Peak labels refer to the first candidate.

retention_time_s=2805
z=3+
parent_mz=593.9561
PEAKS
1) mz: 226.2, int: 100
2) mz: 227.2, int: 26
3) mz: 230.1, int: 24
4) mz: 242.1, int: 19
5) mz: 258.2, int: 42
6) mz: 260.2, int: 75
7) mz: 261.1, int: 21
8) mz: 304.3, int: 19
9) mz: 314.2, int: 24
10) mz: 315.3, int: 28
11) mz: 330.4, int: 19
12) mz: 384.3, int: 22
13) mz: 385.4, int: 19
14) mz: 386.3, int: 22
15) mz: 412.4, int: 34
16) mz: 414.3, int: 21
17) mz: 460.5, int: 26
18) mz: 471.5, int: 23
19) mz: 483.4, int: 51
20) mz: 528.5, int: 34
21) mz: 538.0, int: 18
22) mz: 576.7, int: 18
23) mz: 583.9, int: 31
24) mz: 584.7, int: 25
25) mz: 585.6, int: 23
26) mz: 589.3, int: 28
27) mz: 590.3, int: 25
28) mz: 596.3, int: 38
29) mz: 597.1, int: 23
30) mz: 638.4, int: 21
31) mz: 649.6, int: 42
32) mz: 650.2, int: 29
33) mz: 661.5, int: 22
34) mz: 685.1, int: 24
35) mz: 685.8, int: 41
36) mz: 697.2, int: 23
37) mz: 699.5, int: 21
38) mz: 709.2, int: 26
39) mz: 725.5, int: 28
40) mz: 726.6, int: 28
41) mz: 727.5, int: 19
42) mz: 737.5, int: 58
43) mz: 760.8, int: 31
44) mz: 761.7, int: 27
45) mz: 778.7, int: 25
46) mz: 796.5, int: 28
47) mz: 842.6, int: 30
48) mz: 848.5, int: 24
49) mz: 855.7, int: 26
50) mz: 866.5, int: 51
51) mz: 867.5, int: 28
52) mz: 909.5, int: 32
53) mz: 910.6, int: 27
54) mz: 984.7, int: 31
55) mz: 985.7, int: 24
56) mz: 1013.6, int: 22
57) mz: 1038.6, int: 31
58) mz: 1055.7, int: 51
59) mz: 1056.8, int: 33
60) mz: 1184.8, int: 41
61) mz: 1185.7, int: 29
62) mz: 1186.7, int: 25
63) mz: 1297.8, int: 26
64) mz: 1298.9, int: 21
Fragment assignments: b3 226.2, y2 260.2, b4 412.4, y4 460.5, b5 483.4, y5 589.3, b11^2 or b6 596.3, y11^2 649.6, y12^2 685.1, b7 725.5, y6 726.6, b14^2 760.8, b8 796.5, y7 855.7, y8 984.7, y8 M+1 985.7, y9 1055.7, y9 M+1 1056.8, y10 1184.8, y10 M+1 1185.7, y11 1297.8, y11 M+1 1298.9
Top hit: PGAWALEAEEHEAELK
Posterior probability: 0.99
PTMs: none
Elemental formula: C79H118N20O27
Matched intensity: 42%
Residues whose order the peaks leave open: P1-A3, A13-E14, L15-K16

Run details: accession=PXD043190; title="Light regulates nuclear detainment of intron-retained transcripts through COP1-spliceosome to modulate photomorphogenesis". Sample source (organism): Arabidopsis thaliana. The sample: genotype: DCS4 overexpression (Flag tag); treatment: immunoprecipitation bait DCS4 (Flag tag). Enzymatic digestion was performed using trypsin. Spectra were acquired by HCD fragmentation; the instrument was Orbitrap Fusion. The fragment scans are low resolution (about ±0.5 m/z).